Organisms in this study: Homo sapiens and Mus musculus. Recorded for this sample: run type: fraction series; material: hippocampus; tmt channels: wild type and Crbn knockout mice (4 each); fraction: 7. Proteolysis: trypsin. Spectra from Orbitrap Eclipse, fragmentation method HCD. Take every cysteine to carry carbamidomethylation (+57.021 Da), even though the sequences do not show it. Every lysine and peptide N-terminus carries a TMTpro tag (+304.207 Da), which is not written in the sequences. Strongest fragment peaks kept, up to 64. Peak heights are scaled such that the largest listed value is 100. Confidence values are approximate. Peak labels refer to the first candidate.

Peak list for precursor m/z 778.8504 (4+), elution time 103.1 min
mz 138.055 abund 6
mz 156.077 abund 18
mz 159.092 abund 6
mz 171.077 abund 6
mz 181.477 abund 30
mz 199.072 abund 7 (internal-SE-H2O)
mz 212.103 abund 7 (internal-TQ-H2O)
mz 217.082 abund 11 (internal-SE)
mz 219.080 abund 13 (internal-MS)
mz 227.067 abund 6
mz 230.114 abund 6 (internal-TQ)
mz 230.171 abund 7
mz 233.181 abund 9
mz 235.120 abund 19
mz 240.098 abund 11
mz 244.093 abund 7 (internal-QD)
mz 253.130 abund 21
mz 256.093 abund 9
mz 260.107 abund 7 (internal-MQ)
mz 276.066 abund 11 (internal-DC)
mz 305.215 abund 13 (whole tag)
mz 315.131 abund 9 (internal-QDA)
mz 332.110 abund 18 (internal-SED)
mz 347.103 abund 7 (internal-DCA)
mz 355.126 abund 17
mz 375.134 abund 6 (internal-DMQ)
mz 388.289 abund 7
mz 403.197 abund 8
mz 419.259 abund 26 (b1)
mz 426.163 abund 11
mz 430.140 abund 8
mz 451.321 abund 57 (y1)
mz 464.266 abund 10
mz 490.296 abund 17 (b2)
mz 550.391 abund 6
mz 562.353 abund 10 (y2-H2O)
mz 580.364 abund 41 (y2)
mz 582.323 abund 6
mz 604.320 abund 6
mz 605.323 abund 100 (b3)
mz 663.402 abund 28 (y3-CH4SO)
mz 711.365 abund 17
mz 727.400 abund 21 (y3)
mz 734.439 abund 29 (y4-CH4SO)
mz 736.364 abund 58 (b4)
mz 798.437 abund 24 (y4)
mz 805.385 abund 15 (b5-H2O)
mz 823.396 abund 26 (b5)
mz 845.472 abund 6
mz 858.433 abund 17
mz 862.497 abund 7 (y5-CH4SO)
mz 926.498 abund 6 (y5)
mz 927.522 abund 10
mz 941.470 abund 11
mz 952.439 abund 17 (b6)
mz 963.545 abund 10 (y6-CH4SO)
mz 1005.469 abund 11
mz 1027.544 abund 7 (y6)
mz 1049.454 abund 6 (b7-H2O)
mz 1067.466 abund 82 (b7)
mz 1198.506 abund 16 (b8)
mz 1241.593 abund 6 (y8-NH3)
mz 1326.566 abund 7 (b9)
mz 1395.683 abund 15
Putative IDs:
#1 NADMSEDMQQDAVDCATQAM[Oxidation]EK [99%]
Error: -0.8 ppm; Intensity explained: 70%; Cleavages seen: 15 of 21; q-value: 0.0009; Source protein: Dynein light chain 2, cytoplasmic (DYNLL2, Q96FJ2); Precursor neutral mass: 3111.372 Da; Residues the ladder does not order: Q10-A16